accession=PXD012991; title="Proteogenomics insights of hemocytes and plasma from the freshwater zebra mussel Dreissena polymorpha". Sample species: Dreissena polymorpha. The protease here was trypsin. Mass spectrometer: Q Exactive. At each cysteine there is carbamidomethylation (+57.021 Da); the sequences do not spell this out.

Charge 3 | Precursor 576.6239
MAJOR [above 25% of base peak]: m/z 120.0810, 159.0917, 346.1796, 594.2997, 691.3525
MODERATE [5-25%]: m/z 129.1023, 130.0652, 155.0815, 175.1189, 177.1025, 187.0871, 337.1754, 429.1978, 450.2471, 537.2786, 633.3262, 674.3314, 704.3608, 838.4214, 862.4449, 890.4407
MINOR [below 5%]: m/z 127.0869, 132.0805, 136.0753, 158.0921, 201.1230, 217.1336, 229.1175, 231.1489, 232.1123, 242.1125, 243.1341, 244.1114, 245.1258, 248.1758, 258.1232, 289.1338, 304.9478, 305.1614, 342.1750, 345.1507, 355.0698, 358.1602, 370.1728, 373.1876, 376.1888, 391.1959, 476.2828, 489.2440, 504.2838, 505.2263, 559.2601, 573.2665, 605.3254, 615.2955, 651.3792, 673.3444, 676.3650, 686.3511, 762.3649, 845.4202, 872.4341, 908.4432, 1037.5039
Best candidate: KFDLEAWFPGSGAFR (99%)
Modifications: none; Theoretical neutral mass: 1726.8467 Da; Precursor mass error: +1.8 ppm; Backbone bonds with an ion: 10 of 14; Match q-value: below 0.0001; Protein: serine--tRNA ligase (DPMN_004336, A0A9D4MSH3); Location: 376-390; Protein's organism: Dreissena polymorpha
Assignments: 175.1189 = y1, 450.2471 = y4, 537.2786 = y5, 594.2997 = y6, 691.3525 = y7, 346.1796 = y7++, 838.4214 = y8, 391.1959 = b3, 504.2838 = b4, 633.3262 = b5, 704.3608 = b6, 890.4407 = b7, 1037.5039 = b8, 158.0921 = y1-NH3, 305.1614 = y2-NH3, 673.3444 = y7-H2O, 674.3314 = y7-NH3, 337.1754 = y7-H2O++, 373.1876 = b3-H2O, 686.3511 = b6-H2O, 872.4341 = b7-H2O, 248.1758 = a2, 605.3254 = a5, 676.3650 = a6, 862.4449 = a7, 127.0869 = internal-PG-CO, 155.0815 = internal-PG, 201.1230 = internal-DL-CO, 229.1175 = internal-DL, 242.1125 = internal-PGS, 243.1341 = internal-LE, 258.1232 = internal-AW, 358.1602 = internal-DLE, 370.1728 = internal-PGSGA, 376.1888 = internal-FDL, 429.1978 = internal-DLEA, 505.2263 = internal-FDLE, 120.0810 = immonium F, 159.0917 = immonium W